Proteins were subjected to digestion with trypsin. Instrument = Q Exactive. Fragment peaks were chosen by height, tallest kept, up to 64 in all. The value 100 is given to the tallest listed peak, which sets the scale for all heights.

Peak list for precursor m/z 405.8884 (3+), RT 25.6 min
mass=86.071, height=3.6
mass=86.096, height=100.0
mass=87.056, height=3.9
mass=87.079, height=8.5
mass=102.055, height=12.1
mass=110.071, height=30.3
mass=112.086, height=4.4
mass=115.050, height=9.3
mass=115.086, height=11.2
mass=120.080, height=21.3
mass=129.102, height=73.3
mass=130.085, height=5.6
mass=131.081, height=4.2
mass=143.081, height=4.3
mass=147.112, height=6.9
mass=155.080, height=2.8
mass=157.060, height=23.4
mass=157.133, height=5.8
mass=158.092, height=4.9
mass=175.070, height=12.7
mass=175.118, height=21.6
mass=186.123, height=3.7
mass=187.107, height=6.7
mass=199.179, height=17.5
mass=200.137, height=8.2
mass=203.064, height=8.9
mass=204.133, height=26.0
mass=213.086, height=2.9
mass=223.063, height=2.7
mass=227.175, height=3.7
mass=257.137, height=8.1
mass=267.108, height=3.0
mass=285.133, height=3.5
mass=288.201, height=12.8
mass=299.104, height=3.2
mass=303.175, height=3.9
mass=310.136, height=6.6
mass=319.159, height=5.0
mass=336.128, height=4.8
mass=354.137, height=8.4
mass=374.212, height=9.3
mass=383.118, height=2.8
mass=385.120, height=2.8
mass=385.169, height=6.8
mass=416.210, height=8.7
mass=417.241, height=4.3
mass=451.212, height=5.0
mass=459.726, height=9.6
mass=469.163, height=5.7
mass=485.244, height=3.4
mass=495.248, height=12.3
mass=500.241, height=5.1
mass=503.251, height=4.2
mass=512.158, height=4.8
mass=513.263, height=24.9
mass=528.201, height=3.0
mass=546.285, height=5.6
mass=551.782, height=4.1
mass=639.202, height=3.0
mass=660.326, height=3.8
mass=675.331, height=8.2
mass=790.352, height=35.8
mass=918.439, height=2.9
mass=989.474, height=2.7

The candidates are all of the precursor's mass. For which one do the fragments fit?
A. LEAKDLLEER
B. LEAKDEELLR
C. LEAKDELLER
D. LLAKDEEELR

D. b and y ions matched in the spectrum: 3 for A, 3 for B, 3 for C and 12 for D.

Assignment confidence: 99%
Interpreted peaks:
175.12  y1
288.20  y2
417.24  y3
546.29  y4
675.33  y5
790.35  y6
918.44  y7
459.73  y7++
989.47  y8
495.25  y8++
551.78  y9++
227.18  b2
158.09  y1-NH3
451.21  y7-NH3++
199.18  a2
86.10  imm(L/I)
102.06  imm(E)
112.09  imm(R-NH3)